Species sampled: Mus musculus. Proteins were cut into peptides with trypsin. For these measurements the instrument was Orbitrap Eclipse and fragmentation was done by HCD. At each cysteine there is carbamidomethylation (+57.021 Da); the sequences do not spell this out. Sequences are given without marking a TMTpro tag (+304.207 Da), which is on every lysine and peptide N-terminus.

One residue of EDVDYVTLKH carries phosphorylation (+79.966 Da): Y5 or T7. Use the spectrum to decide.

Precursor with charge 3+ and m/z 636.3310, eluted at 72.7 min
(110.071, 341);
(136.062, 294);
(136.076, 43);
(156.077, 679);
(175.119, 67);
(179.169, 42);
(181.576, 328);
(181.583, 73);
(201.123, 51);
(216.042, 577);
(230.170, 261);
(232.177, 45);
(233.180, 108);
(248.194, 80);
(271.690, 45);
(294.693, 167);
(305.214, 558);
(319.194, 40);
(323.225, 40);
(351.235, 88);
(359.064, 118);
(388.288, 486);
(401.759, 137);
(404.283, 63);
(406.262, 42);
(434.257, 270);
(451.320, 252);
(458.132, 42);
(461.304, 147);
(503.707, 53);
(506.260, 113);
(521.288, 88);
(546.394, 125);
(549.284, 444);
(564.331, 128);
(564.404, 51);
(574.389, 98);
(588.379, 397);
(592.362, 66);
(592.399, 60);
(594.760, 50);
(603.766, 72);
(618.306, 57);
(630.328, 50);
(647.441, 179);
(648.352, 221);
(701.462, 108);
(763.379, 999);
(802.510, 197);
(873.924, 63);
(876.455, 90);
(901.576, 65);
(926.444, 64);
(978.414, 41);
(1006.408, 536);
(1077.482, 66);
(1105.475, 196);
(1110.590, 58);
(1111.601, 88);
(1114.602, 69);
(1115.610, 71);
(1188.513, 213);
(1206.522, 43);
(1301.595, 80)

Take y4 at 802.510, b5 at 1006.408 and b6 at 1105.475: this evidence fits Y5 and not T7. The site is Y5, that is, EDVDY[+79.9663]VTLKH.

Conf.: 0.99
Fragment ions:
156.077	y1
588.379	y2
294.693	y2++
701.462	y3
351.235	y3++
802.510	y4
401.759	y4++
901.576	y5
434.257	b1
549.284	b2
648.352	b3
763.379	b4
1006.408	b5
1105.475	b6
1206.522	b7
876.455	b9++
1188.513	b7-H2O
1301.595	b8-H2O
406.262	a1
521.288	a2
978.414	a5
1077.482	a6
201.123	internal VT
359.064	internal DY[+79.9663]
458.132	internal VDY[+79.9663]
546.394	internal LK
647.441	internal TLK
110.071	imm. H
136.076	imm. Y
216.042	imm. Y(ph)
305.214	cleaved tag